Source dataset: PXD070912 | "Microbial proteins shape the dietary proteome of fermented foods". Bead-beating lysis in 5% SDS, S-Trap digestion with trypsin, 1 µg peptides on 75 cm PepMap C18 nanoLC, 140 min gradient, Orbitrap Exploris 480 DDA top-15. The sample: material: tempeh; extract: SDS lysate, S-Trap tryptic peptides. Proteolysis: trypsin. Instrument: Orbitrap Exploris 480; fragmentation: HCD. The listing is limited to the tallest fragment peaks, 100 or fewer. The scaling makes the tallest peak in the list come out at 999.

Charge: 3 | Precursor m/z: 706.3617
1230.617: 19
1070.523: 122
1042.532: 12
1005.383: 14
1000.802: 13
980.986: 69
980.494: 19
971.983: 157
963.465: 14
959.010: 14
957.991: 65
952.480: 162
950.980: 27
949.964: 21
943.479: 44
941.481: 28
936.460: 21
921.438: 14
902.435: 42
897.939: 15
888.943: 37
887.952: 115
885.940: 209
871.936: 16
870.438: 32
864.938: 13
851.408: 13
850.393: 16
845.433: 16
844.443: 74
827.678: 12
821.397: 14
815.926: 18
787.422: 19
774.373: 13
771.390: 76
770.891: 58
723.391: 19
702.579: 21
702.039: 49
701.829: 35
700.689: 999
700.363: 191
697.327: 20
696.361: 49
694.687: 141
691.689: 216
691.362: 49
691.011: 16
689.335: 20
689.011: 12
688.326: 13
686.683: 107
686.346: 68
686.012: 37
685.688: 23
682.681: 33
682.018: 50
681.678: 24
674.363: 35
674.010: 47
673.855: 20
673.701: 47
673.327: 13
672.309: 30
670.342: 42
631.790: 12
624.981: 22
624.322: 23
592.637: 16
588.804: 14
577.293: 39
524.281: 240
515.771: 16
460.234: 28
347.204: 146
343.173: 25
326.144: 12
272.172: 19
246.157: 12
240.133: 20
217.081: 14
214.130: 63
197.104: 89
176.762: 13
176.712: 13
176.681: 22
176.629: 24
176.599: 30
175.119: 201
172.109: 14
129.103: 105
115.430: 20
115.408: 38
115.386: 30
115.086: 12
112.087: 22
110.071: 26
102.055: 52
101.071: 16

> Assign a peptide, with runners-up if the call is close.
GRESGGQVVAEKGRETETAR [confident]

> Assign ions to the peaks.
mz,ion
101.071,imm. Q
102.055,imm. E
112.087,imm. R-NH3
175.119,y1
197.104,b2-NH3
214.130,b2
217.081,internal ES
246.157,y2
326.144,b3-NH3
343.173,b3
347.204,y3
460.234,y8++
515.771,y9-NH3++
524.281,y9++
577.293,y5
588.804,y10++
624.322,y11++
672.309,b7
673.855,y12++
688.326,y6-H2O
700.363,precursor-H2O+++
700.689,precursor-NH3+++
723.391,y13++
770.891,b15++
771.390,b15++ M+1
787.422,y14++
815.926,y15++
844.443,y16++
870.438,b9
885.940,b17++
887.952,y17++
902.435,y8-NH3
936.460,b18++
941.481,b10
943.479,y18-H2O++
952.480,y18++
963.465,b19-NH3++
971.983,b19++
1042.532,a11
1070.523,b11
1230.617,y11-NH3